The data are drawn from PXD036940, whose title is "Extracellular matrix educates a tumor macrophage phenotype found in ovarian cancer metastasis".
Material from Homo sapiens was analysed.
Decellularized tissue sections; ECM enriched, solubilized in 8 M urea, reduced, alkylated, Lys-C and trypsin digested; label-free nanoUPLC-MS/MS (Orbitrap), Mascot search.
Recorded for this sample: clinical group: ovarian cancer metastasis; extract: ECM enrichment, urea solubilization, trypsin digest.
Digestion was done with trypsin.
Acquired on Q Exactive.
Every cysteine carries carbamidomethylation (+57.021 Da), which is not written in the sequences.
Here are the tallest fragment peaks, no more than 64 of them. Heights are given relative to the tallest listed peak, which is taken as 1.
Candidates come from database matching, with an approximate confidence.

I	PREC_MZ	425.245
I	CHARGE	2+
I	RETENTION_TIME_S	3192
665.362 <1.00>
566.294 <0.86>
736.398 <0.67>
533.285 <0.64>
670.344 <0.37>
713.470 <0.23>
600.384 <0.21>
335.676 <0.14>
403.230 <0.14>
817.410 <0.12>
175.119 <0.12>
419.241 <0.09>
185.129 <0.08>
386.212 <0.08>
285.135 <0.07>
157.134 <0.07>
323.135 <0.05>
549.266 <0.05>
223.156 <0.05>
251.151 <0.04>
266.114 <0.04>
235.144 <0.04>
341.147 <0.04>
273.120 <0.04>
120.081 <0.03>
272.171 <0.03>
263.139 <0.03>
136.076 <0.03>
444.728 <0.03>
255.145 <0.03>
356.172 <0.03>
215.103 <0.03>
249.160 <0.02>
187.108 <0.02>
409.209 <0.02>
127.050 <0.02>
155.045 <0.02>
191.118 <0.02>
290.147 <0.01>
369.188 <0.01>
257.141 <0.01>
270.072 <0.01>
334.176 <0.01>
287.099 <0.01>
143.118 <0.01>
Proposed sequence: LAVYIDR - 0.99
Chemical formula: C39H64N10O11; Calculated monoisotopic mass: 848.4756 Da; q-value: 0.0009; Protein match: Prelamin-A/C (LMNA, P02545); Protein positions: 42-48; Protein's organism: Homo sapiens
Matched peaks: Y immonium = 136.08; a2 = 157.13; y1 = 175.12; b2 = 185.13; int(VY-CO) = 235.14; int(VY) = 263.14; y2-NH3 = 273.12; y2 = 290.15; int(AVY) = 334.18; y3 = 403.23; y4-NH3 = 549.27; y4 = 566.29; y5 = 665.36; y6 = 736.40
Likely also present: GNDVAFHFNPR, charge 3, m/z 425.21; its peaks: y2 = 272.17; b3 = 287.10; y3 = 386.21; y4 = 533.29; y5 = 670.34; y6 = 817.41